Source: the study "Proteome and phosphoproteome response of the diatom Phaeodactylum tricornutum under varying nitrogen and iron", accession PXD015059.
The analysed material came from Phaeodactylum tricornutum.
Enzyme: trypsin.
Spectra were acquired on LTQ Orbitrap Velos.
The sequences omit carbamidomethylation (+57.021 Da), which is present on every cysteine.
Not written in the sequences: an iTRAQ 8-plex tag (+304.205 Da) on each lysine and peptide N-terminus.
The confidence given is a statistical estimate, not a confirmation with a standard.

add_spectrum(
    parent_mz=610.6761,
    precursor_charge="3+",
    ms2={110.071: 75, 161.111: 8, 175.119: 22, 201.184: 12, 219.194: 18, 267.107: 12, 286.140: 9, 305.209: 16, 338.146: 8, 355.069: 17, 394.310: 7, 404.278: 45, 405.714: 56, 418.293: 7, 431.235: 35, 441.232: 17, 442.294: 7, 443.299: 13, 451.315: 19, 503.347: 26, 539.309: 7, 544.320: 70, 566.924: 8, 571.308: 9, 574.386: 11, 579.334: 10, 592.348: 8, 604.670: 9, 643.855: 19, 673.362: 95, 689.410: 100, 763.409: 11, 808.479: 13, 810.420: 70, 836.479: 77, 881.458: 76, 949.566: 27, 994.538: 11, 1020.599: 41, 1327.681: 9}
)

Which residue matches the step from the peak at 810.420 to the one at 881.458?
They sit 71.038 apart, and that matches alanine (A) (residue mass 71.037).

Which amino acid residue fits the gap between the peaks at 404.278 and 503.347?
They sit 99.069 apart, and that matches valine (V) (residue mass 99.068).

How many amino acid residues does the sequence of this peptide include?
Peptide length = 15 residues.

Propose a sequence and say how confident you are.
  VVADFIAHELGGAAR	0.99

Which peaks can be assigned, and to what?
175.119: y1; 431.235: y5; 544.320: y6; 673.362: y7; 810.420: y8; 405.714: y8(2+); 881.458: y9; 441.232: y9(2+); 994.538: y10; 571.308: y11(2+); 1327.681: y13; 404.278: b1; 503.347: b2; 574.386: b3; 689.410: b4; 836.479: b5; 949.566: b6; 1020.599: b7; 579.334: b8(2+); 643.855: b9(2+); 604.670: p-H2O(3+); 267.107: int(HE); 286.140: int(VAD); 338.146: int(AHE); 110.071: imm(H)